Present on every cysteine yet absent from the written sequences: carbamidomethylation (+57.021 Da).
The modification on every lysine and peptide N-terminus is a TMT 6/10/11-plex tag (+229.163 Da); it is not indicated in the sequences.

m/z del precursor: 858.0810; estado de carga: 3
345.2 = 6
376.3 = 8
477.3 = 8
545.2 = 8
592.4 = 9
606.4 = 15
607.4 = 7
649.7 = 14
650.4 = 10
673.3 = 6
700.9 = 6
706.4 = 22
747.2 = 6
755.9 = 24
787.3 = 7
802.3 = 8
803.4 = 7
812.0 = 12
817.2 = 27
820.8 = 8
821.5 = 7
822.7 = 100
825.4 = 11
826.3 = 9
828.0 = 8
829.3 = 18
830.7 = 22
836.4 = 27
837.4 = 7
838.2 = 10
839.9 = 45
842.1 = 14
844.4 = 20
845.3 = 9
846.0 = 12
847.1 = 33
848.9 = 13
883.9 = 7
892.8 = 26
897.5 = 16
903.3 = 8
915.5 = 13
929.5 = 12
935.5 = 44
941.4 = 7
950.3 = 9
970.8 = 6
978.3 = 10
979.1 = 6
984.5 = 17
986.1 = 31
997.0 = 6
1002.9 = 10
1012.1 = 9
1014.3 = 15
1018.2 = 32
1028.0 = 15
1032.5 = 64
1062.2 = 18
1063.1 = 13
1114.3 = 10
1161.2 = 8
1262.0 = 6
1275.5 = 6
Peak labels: 545.2 y5; 673.3 y6; 802.3 y7; 915.5 y8; 1114.3 y20²⁺; 345.2 b1; 592.4 b9²⁺; 649.7 b10²⁺; 706.4 b11²⁺; 755.9 b12²⁺; 829.3 b13²⁺; 950.3 b15²⁺; 1014.3 b16²⁺; 897.5 y8-H2O; 812.0 y14-H2O²⁺; 941.4 b15-H2O²⁺
Candidate sequences: {"DPGMSQSHNDLVFLEQPEGSR": "99%"}
Mods: only the fixed ones
Calculated mass: 2571.2227 Da
Share of listed intensity explained: 20%
Backbone bonds with an ion: 9 of 20
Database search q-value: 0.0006
Taxon: Homo sapiens
Residues whose order the peaks leave open: P2-N9, P17-R21

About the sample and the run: Taxonomy: Homo sapiens. The sample: run type: fraction series; material: hiPSC-derived pancreatic endocrine cells and adult pancreatic islets (mixed in TMT pool); extract: basic pH reversed-phase peptide fraction. Proteins were subjected to digestion with trypsin. Instrument and fragmentation method: Orbitrap Fusion, CID. Fragment m/z values are accurate only to about 0.5.